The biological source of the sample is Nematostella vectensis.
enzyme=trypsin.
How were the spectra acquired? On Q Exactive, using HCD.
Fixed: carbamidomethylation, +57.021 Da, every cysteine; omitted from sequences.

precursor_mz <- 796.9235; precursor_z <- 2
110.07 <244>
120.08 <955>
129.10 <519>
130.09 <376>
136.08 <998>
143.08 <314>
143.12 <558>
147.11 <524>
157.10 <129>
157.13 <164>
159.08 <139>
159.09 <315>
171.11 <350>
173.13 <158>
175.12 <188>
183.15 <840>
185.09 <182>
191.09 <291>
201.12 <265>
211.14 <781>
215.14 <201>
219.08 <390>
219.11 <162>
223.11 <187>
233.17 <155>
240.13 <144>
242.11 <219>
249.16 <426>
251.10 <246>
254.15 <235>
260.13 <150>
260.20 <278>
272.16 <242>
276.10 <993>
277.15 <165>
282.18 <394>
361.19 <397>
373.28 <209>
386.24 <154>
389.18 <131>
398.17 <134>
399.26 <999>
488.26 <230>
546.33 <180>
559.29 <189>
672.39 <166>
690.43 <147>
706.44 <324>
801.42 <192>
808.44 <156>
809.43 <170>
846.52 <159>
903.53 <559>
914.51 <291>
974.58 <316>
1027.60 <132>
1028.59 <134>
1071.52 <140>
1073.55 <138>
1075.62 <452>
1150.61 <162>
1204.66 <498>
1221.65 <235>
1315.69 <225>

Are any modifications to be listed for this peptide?
No reportable modification.

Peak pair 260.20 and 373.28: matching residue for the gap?
It works out to 113.08, which fits leucine or isoleucine (L/I) (residue mass 113.08).

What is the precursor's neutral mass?
Subtract 1.00728 from the m/z and multiply the result by 2: 1591.832 Da.

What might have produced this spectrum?
SMGIETAGGVMSVLIK 99%

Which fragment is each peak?
129.10 (y1-H2O), 130.09 (y1-NH3), 147.11 (y1), 191.09 (a2), 219.08 (b2), 260.20 (y2), 276.10 (b3), 361.19 (a4), 373.28 (y3), 389.18 (b4), 690.43 (y6), 846.52 (y8), 903.53 (y9), 974.58 (y10), 1075.62 (y11), 1204.66 (y12)